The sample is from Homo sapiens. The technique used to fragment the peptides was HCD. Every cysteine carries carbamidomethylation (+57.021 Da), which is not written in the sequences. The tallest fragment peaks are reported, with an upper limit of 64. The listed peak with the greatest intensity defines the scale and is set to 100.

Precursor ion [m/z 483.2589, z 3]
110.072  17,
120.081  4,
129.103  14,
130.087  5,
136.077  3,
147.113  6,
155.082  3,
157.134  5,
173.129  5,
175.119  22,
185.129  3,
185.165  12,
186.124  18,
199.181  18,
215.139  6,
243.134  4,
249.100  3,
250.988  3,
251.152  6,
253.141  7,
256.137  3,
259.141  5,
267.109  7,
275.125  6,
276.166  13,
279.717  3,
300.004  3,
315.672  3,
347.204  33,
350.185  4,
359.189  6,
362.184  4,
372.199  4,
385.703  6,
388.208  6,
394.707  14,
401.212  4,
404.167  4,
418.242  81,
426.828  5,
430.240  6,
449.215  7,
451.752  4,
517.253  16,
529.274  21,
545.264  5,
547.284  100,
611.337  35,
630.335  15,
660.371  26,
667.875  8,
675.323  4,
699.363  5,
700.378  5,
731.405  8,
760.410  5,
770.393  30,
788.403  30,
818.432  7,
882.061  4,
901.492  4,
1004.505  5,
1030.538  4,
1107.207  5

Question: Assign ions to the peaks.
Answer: Imm-H at 110.072, int(AL-28) at 157.134, y1 at 175.119, int(AL) at 185.129, int(EL-28) at 215.139, int(EL) at 243.134, int(HE-18) at 249.100, b2 at 251.152, y2-17 at 259.141, int(HE) at 267.109, int(HH) at 275.125, y2 at 276.166, b5(2+) at 315.672, y3 at 347.204, b6-18(2+) at 350.185, b6(2+) at 359.189, b7-18(2+) at 385.703, b3 at 388.208, b7(2+) at 394.707, y4-17 at 401.212, int(HHE) at 404.167, y4 at 418.242, b4 at 517.253, y5-18 at 529.274, y5 at 547.284, b5 at 630.335, y6 at 660.371, b6-18 at 699.363, y7 at 731.405, a7 at 760.410, b7-18 at 770.393, b7 at 788.403, y8 at 818.432, b8 at 901.492, b9 at 1030.538

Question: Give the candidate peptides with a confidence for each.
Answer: IHHELSALEAATR
Match confidence: 0.99

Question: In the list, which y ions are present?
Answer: y1, y2, y3, y4, y5, y6, y7 and y8.

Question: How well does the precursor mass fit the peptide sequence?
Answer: The error is -2.1 ppm relative to the theoretical m/z of 483.2599.